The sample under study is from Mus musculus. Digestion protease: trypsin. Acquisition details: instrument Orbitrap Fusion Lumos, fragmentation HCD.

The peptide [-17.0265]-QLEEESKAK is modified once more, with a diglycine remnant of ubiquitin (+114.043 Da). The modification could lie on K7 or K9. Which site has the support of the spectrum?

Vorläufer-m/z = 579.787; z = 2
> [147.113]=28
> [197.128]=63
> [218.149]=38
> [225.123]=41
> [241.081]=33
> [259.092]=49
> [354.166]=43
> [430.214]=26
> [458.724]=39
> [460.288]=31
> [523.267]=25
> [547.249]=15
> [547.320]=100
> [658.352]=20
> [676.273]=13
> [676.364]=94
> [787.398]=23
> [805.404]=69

[-17.0265]-QLEEESK[+114.0429]AK, modified at K7. Fits K7, not K9: y1+ at 147.113 and y2+ at 218.149.

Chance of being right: 98%
Fragment assignments:
147.113	y1+
197.128	a2+
218.149	y2+
225.123	b2+
241.081	int. EE-H2O
259.092	int. EE
354.166	b3+
458.724	y7-H2O++
460.288	y3+
547.320	y4+
658.352	y5-H2O+
676.364	y5+
787.398	y6-H2O+
805.404	y6+